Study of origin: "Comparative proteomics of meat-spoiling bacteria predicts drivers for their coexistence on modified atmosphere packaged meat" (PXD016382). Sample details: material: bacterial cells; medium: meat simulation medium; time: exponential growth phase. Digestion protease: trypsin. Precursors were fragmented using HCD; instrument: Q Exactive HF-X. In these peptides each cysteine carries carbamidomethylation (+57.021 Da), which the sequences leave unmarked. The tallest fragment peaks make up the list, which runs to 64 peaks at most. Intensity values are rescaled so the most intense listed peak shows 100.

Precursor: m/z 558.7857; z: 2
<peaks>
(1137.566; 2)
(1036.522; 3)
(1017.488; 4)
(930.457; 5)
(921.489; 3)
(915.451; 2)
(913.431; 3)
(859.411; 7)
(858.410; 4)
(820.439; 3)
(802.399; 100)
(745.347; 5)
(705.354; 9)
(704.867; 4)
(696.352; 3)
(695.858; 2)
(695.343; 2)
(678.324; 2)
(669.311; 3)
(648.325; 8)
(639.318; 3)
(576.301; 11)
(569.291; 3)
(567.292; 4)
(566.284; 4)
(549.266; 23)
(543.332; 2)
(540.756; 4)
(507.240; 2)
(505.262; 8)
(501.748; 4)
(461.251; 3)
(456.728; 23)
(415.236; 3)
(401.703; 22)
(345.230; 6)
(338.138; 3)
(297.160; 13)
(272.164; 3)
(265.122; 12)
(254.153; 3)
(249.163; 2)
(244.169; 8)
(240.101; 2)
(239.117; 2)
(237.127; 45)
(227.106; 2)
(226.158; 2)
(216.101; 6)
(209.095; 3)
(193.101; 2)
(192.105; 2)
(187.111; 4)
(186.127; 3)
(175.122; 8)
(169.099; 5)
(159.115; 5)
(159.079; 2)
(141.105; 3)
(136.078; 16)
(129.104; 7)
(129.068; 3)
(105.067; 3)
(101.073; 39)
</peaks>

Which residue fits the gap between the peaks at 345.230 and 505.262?
The difference is 160.032, which corresponds to cysteine (C) with carbamidomethylation, residue mass 160.031.

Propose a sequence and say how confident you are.
VSQPEACGLR (prob. 0.99)

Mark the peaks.
101.073 (immonium Q), 159.115 (a2+), 169.099 (b2-H2O+), 175.122 (y1+), 187.111 (b2+), 209.095 (int(PE-H2O)), 216.101 (int(SQ)), 227.106 (int(PE)), 297.160 (b3-H2O+), 345.230 (y3+), 401.703 (y7++), 456.728 (y8-H2O++), 505.262 (y4+), 576.301 (y5+), 802.399 (y7+), 913.431 (y8-NH3+), 930.457 (y8+), 1017.488 (y9+)

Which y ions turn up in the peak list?
y1, y3, y4, y5, y7, y8 and y9.

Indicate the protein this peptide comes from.
VOC family protein (CKN69_05610, A0A2R8A2C2, Carnobacterium divergens), residues 66 to 75.